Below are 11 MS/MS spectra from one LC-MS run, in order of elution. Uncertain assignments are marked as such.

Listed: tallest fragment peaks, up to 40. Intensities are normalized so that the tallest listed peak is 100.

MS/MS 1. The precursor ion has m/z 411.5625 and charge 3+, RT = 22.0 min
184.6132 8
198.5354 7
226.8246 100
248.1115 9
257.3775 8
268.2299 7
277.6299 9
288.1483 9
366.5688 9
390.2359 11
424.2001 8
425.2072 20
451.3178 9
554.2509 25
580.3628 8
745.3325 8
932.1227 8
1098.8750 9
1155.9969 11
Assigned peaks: 451.3178: y1 +K[TMTpro], 580.3628: y2 +E, 288.1483: b2 +MR, 425.2072: b3 +H, 554.2509: b4 +E, 277.6299: b4++
Interpretation: MRHEVEK[TMTpro] - confident
Monoisotopic mass: 1231.6668 Da
Intensity explained: 28%
Protein match: Swiss Army Knife 2H phosphoesterase domain-containing protein (Bd2054, Q6MLF7)

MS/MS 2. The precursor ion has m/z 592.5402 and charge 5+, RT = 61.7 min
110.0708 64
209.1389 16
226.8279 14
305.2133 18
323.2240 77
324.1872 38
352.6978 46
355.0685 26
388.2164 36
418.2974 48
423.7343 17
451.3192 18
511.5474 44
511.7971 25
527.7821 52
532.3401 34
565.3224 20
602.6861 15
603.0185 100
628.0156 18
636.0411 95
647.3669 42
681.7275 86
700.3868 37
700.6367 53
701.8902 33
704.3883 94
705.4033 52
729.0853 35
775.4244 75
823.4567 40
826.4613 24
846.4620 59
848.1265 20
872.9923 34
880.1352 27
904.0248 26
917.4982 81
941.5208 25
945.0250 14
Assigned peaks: 418.2974: b1 +[TMTpro]-I, 532.3401: b2 +N, 647.3669: b3 +D, 704.3883: b4 +G, 775.4244: b5 +A, 846.4620: b6 +A, 917.4982: b7 +A, 527.7821: b8++ +H, 110.0708: Imm-H, 305.2133: whole tag
Interpretation: [TMTpro]-INDGAAAHVLM[Oxidation]SESEAK[TMTpro]K[TMTpro]R isolated at M+3 - probable
Monoisotopic mass: 2954.6429 Da
Intensity explained: 34%
Protein match: Probable acetyl-CoA acetyltransferase (Bd2095, Q6MLB9)

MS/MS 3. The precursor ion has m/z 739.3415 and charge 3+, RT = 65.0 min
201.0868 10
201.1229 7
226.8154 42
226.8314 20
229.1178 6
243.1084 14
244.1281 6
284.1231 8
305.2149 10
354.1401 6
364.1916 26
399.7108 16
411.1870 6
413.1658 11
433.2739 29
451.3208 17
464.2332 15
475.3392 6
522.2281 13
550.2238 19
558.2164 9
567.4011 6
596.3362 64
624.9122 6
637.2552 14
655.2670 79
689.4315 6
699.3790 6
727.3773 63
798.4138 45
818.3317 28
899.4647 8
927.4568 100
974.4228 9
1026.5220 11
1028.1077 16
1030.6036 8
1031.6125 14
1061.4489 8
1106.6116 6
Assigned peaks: 243.1084: y2 +HS, 558.2164: y5 +GEE, 655.2670: y6 +P, 818.3317: y7 +Y, 974.4228: y9 +GV, 1061.4489: y10 +S, 433.2739: b1 +[TMTpro]-Q, 596.3362: b2 +Y, 727.3773: b3 +M, 798.4138: b4 +A, 927.4568: b5 +E, 1026.5220: b6 +V, 354.1401: y3-H2O, 637.2552: y6-H2O, 522.2281: y10-H2O++, 699.3790: a3, 899.4647: a5, 201.0868: internal-AE, 201.1229: internal-EV-CO, 229.1178: internal-EV, 244.1281: internal-SGV, 284.1231: internal-PGE, 413.1658: internal-PGEE, 550.2238: internal-PGEEH, 305.2149: whole tag
Interpretation: [TMTpro]-QYMAEVESGVYPGEEHS - confident
Monoisotopic mass: 2215.0064 Da
Intensity explained: 74%

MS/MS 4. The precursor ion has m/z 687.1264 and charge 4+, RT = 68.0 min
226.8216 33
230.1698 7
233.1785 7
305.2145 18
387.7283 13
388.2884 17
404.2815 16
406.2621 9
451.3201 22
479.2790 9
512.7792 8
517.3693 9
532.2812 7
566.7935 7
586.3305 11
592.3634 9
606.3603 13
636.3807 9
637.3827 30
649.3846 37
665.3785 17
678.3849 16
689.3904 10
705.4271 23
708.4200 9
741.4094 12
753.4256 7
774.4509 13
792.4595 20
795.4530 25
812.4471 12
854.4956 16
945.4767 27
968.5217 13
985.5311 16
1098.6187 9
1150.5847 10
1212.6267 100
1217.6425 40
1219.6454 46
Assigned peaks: 586.3305: y5, 945.4767: y8 +PFD, 689.3904: y9++ +K[TMTpro], 753.4256: y10++ +Q, 479.2790: b2 +[TMTpro]-SS, 592.3634: b3 +L, 649.3846: b4 +G, 812.4471: b5 +Y, 305.2145: whole tag
Interpretation: [TMTpro]-SSLGYNGGSLQK[TMTpro]PFDSIRPN - probable
Monoisotopic mass: 2744.4743 Da
Intensity explained: 19%
Protein match: Uncharacterized protein (Bd2005, Q6MLK3)

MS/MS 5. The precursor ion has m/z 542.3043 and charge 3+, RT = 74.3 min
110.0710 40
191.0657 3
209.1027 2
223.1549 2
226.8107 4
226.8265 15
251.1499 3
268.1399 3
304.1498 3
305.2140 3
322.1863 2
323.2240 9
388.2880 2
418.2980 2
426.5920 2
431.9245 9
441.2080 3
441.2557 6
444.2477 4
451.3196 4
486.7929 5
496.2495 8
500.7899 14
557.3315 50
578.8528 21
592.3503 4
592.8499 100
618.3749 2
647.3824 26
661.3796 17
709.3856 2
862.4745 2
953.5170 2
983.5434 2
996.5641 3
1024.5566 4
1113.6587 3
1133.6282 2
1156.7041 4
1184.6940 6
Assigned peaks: 191.0657: y2 +GD, 304.1498: y3 +L, 441.2080: y4 +H, 444.2477: b5++, 500.7899: b6++ +L, 1113.6587: b7 +L, 557.3315: b7++, 1184.6940: b8 +A, 592.8499: b8++, 661.3796: b9++ +H, 983.5434: b6-NH3, 1156.7041: a8, 209.1027: internal-AH, 223.1549: internal-HL-CO, 251.1499: internal-HL, 322.1863: internal-LAH, 110.0710: Imm-H, 305.2140: whole tag
Interpretation: [TMTpro]-Q[Ammonia-loss]RLDSLLAHLGD - likely

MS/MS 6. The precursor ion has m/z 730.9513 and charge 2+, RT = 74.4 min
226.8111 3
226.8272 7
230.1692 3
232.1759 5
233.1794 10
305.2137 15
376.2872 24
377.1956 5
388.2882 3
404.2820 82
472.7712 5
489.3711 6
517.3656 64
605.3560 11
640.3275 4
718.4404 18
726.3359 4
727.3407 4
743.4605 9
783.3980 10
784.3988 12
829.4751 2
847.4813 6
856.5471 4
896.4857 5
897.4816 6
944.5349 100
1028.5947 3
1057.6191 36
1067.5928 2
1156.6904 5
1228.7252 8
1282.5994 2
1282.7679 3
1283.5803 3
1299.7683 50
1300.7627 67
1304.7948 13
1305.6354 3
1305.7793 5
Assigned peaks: 605.3560: y3 +N[Ammonia-loss]GK[TMTpro], 718.4404: y4 +L, 847.4813: y5 +E, 944.5349: y6 +P, 472.7712: y6++, 1057.6191: y7 +L, 404.2820: b1 +[TMTpro]-V, 517.3656: b2 +L, 743.4605: b4 +PE, 856.5471: b5 +L, 829.4751: y5-H2O, 376.2872: a1, 489.3711: a2, 305.2137: whole tag
Interpretation: [TMTpro]-VLPELN[Ammonia-loss]GK[TMTpro] - likely

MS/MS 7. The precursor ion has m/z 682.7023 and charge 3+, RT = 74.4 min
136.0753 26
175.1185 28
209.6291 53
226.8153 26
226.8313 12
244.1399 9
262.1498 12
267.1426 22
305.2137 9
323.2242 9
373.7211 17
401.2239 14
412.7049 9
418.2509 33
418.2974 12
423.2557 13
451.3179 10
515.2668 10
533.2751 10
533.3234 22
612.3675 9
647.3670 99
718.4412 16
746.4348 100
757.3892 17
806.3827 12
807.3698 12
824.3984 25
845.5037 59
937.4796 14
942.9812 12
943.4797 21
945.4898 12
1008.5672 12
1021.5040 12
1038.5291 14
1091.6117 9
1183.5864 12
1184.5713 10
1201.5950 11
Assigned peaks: 175.1185: y1 +R, 418.2509: y3 +SR, 209.6291: y3++, 533.2751: y4 +N[Deamidated], 267.1426: y4++, 824.3984: y7 +GYA, 412.7049: y7++, 937.4796: y8 +L, 1038.5291: y9 +T, 1201.5950: y10 +Y, 757.3892: y13++ +NVV, 418.2974: b1 +[TMTpro]-L, 533.3234: b2 +D, 647.3670: b3 +N, 746.4348: b4 +V, 845.5037: b5 +V, 1008.5672: b6 +Y, 401.2239: y3-NH3, 515.2668: y4-H2O, 806.3827: y7-H2O, 807.3698: y7-NH3, 1021.5040: y9-NH3, 1183.5864: y10-H2O, 1184.5713: y10-NH3, 1091.6117: b7-H2O, 718.4412: a4, 244.1399: internal-SR, 136.0753: Imm-Y, 305.2137: whole tag
Interpretation: [TMTpro]-LDNVVYTLGYAN[Deamidated]SRR - confident
Monoisotopic mass: 2045.0866 Da
Intensity explained: 82%
Protein match: Small ribosomal subunit protein uS4A (rpsD1, Q6MJ35)

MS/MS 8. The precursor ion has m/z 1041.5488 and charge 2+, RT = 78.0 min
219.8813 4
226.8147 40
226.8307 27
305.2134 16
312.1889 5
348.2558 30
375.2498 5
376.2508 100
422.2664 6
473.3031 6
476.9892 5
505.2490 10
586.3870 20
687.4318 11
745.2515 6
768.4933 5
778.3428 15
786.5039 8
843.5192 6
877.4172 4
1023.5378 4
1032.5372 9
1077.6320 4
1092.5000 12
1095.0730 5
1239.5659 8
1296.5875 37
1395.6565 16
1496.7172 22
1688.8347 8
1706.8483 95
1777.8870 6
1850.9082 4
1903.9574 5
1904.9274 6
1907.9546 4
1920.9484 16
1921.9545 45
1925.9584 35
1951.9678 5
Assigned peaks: 505.2490: y4, 778.3428: y7 +GSE, 877.4172: y8 +V, 1092.5000: y10 +SQ, 1239.5659: y11 +F, 1296.5875: y12 +G, 1395.6565: y13 +V, 1496.7172: y14 +T, 1706.8483: y16 +PL, 376.2508: b1 +[TMTpro]-A, 473.3031: b2 +P, 586.3870: b3 +L, 687.4318: b4 +T, 786.5039: b5 +V, 843.5192: b6 +G, 1077.6320: b8 +FS, 1907.9546: b16, 1688.8347: y16-H2O, 768.4933: b5-H2O, 348.2558: a1, 1032.5372: p-H2O++, 312.1889: internal-PLT, 305.2134: whole tag
Interpretation: [TMTpro]-APLTVGFSQVGSESGWR - confident
Monoisotopic mass: 2081.0866 Da
Intensity explained: 67%

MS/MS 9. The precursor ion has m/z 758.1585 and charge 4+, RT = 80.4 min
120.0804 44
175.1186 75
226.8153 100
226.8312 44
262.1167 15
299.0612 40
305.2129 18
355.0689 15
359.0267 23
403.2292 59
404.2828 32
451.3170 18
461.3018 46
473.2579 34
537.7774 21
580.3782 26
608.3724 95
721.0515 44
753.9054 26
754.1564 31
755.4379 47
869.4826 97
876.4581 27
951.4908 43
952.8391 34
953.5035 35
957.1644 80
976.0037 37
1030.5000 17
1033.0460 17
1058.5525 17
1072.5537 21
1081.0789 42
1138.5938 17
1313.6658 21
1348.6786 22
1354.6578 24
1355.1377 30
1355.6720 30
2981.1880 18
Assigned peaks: 175.1186: y1 +R, 403.2292: y3 +LD, 473.2579: y8++, 537.7774: y9++ +E, 976.0037: y14++, 1081.0789: y16++ +PI, 721.0515: y16+++, 1313.6658: y20++, 404.2828: b1 +[TMTpro]-V, 461.3018: b2 +G, 608.3724: b3 +F, 755.4379: b4 +F, 869.4826: b5 +N, 876.4581: b18+++, 1072.5537: y16-NH3++, 580.3782: a3, 753.9054: p-NH3++++, 262.1167: internal-FN, 120.0804: Imm-F, 305.2129: whole tag, 754.1564: p-NH3++++ iso1
Interpretation: [TMTpro]-VGFFNPIAS[Formyl]EK[TMTpro]EEGTRLDLDR - probable
Monoisotopic mass: 3028.6115 Da
Intensity explained: 58%

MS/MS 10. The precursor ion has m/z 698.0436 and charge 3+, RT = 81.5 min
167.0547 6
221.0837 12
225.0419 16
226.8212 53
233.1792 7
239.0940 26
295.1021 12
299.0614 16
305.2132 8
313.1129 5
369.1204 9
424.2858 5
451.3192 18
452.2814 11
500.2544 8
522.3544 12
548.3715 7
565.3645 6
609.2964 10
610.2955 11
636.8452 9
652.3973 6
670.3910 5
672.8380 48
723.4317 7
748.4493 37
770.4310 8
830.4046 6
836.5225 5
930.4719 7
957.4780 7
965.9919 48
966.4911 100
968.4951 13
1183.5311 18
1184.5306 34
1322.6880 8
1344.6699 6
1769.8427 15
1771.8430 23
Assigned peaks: 451.3192: y1 +K[TMTpro], 522.3544: y2 +A, 748.4493: y4 +PE, 500.2544: y6++ +ND[Cation:Na], 452.2814: b1 +[TMTpro]-F, 565.3645: b2 +L, 652.3973: b3 +S, 723.4317: b4 +A, 836.5225: b5 +L, 1344.6699: b10, 424.2858: a1, 305.2132: whole tag
Interpretation: [TMTpro]-FLSALAGENDPEAK[TMTpro], carrying a sodium ion in place of a proton (+21.982 Da) at an undetermined site - probable

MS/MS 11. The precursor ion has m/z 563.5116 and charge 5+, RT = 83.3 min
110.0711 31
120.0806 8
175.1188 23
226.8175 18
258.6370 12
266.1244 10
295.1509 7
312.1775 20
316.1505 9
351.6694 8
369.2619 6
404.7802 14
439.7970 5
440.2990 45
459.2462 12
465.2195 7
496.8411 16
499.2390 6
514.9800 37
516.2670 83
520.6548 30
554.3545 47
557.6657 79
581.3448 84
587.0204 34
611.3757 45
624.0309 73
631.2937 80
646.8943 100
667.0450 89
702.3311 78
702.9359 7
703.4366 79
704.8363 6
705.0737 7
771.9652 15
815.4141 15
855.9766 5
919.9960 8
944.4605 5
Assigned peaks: 175.1188: y1 +R, 312.1775: y2 +H, 459.2462: y3 +F, 516.2670: y4 +G, 258.6370: y4++, 631.2937: y5 +N[Deamidated], 316.1505: y5++, 702.3311: y6 +A, 351.6694: y6++, 815.4141: y7 +L, 944.4605: y8 +E, 704.8363: y12++, 369.2619: b1++ +[TMTpro]-K[TMTpro], 404.7802: b2++ +A, 440.2990: b3++ +A, 496.8411: b4++ +I, 554.3545: b5++ +D, 611.3757: b6++ +N, 646.8943: b7++ +A, 703.4366: b8++ +I, 771.9652: b9++ +H, 514.9800: b9+++, 557.6657: b10+++ +Q, 581.3448: b11+++ +A, 624.0309: b12+++ +Q, 667.0450: b13+++ +E, 295.1509: y2-NH3, 499.2390: y4-NH3, 266.1244: internal-HQ, 465.2195: internal-HQAQ, 110.0711: Imm-H, 120.0806: Imm-F
Interpretation: [TMTpro]-K[TMTpro]AAIDNAIHQAQELAN[Deamidated]GFHR - confident
Monoisotopic mass: 2812.5230 Da
Intensity explained: 91%

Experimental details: Digest: trypsin. Spectrometer: Orbitrap Fusion Lumos.